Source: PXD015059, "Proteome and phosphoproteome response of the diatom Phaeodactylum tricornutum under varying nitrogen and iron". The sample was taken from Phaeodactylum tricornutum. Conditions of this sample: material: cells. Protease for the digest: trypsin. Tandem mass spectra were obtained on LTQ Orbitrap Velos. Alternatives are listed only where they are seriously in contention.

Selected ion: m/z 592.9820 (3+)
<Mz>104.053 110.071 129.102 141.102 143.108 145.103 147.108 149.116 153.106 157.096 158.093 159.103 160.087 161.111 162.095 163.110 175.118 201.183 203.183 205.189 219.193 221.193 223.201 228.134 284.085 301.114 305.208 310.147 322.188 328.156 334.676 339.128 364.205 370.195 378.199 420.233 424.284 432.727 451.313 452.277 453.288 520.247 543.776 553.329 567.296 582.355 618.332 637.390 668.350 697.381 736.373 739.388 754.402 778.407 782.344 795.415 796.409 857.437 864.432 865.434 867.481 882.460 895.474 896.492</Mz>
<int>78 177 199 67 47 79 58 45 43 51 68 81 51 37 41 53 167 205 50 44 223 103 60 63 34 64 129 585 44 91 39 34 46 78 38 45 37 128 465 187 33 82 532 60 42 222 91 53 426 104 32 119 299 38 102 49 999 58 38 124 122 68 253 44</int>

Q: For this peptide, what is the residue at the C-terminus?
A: Lysine, written K.

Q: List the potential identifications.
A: [+304.2054]-FTDAGVQGDMK[+304.2054]
Confidence: 0.99

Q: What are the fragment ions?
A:
mz,ion
451.31,y1
582.36,y2
697.38,y3
754.40,y4
882.46,y5
452.28,b1
553.33,b2
668.35,b3
739.39,b4
796.41,b5
895.47,b6
865.43,y5-NH3
432.73,y5-H2O++
424.28,a1
867.48,a6
129.10,internal GV-CO
157.10,internal GV
228.13,internal VQ
301.11,internal QGD
104.05,immonium M
305.21,intact tag

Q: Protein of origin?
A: Protein heat shock protein Hsp70 (HSP70A, B7FQ84), residues 79 to 89.

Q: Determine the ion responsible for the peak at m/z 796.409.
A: m/z 796.409 is due to b5, that is, the first 5 residues (FTDAG), charge 1+.